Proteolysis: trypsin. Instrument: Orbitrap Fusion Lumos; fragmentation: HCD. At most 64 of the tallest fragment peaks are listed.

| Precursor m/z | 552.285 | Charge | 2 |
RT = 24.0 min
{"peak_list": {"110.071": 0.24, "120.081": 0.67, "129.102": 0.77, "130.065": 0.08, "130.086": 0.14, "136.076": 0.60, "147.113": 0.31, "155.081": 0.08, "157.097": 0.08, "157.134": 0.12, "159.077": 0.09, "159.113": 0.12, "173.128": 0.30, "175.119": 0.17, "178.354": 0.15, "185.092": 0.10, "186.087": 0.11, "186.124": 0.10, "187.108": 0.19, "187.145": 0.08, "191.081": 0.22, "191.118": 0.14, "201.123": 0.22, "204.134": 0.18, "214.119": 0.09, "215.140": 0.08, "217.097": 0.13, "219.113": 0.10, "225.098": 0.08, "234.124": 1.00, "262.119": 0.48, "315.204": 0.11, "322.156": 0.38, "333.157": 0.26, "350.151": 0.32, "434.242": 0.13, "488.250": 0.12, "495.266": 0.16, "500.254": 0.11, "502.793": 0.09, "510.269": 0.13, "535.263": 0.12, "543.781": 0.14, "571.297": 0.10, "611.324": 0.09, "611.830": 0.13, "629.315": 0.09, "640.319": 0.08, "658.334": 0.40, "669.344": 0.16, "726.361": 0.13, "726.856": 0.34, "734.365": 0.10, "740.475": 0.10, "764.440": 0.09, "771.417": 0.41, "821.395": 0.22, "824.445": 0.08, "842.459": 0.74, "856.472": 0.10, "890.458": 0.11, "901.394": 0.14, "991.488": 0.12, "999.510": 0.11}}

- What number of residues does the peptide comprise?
  Its length is 9 residues.

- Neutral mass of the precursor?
  Result 1102.555 Da; calc: (m/z − 1.00728) × 2.

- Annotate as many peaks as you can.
  110.071: imm H
120.081: imm F
129.102: y1-H2O+
130.086: y1-NH3+
147.113: y1+
173.128: internal-LS-CO
191.118: internal-FA-CO
201.123: internal-LS
219.113: internal-FA
225.098: internal-SH
234.124: a2+
262.119: b2+
333.157: b3+
434.242: y3+
495.266: y8++
571.297: y4+
640.319: y5-H2O+
658.334: y5+
771.417: y6+
824.445: y7-H2O+
842.459: y7+

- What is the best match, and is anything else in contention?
  NFALSHTWK (confidence 99%)

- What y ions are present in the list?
  y1, y3, y4, y5, y6, y7 and y8.

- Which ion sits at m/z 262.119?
  m/z 262.119 corresponds to b2+, i.e. the first 2 residues (NF), charge 1+.

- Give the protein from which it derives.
  Histone deacetylase HDT3 (HDT3, Q9LZR5), residues 75 to 83; number of other genes with the same peptide: 2.

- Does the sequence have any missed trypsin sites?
  Zero missed sites.